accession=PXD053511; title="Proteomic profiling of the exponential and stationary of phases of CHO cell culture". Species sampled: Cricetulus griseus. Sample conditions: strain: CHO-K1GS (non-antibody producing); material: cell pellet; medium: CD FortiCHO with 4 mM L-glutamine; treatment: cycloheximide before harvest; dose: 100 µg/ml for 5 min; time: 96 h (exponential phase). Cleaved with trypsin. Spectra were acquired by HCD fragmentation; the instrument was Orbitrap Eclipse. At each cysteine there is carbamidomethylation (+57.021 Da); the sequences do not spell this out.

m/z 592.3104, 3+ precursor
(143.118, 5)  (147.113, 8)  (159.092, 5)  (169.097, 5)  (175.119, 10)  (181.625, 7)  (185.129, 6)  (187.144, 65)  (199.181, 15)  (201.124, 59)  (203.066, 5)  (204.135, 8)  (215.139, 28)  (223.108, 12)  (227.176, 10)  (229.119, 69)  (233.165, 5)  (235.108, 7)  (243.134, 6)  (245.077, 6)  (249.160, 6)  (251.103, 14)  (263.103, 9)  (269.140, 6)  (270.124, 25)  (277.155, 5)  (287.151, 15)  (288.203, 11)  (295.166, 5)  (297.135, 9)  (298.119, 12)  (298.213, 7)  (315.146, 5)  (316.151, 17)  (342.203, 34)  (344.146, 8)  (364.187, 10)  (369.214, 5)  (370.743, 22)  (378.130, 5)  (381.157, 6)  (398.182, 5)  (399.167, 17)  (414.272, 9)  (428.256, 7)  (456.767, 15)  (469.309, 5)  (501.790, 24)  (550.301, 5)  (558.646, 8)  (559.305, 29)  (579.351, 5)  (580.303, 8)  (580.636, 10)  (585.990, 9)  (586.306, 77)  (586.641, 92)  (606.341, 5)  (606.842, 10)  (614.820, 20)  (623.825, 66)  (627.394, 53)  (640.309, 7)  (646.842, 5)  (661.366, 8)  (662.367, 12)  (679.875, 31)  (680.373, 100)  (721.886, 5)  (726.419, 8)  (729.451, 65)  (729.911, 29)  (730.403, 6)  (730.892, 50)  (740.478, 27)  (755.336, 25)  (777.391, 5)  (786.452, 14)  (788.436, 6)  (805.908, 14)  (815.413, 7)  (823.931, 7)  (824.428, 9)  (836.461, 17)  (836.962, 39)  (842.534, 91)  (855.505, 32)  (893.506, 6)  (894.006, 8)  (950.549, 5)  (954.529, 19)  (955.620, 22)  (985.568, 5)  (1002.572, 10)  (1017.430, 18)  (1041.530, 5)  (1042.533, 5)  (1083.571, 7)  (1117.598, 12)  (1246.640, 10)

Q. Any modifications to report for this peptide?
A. No reportable modification.

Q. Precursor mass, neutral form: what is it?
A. It comes to 1773.909 Da, via (m/z − 1.00728) × 3.

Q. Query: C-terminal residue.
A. The residue is lysine (K).

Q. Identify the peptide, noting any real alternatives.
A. {"QWTLEDFDIGRPLGK": "99%"}

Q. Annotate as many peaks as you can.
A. 147.113 = y_1; 159.092 = immonium W; 187.144 = int(TL-CO); 204.135 = y_2; 215.139 = int(TL); 235.108 = int(DF-CO); 243.134 = int(LE); 245.077 = int(ED); 263.103 = int(DF); 287.151 = a_2; 297.135 = b_2-H2O; 298.119 = b_2-NH3; 315.146 = b_2; 370.743 = y_7²⁺; 378.130 = int(DFD); 398.182 = b_3-H2O; 399.167 = b_3-NH3; 414.272 = y_4; 428.256 = y_8²⁺; 501.790 = y_9²⁺; 550.301 = y_10-H2O²⁺; 559.305 = y_10²⁺; 586.306 = prec-H2O³⁺; 586.641 = prec-H2O³⁺+i; 614.820 = y_11-H2O²⁺; 623.825 = y_11²⁺; 627.394 = y_6; 640.309 = b_5-H2O; 680.373 = y_12²⁺; 721.886 = y_13-H2O²⁺; 730.892 = y_13²⁺; 740.478 = y_7; 755.336 = b_6-H2O; 777.391 = b_13-H2O²⁺; 805.908 = b_14-H2O²⁺; 815.413 = y_14-NH3²⁺; 823.931 = y_14²⁺; 824.428 = y_14²⁺+i; 855.505 = y_8; 1002.572 = y_9; 1017.430 = b_8-H2O; 1117.598 = y_10; 1246.640 = y_11
Likely also present: DLIITPATVLK (2+), giving 229.119 = b_2; 342.203 = b_3; 729.451 = y_7; 842.534 = y_8; 955.620 = y_9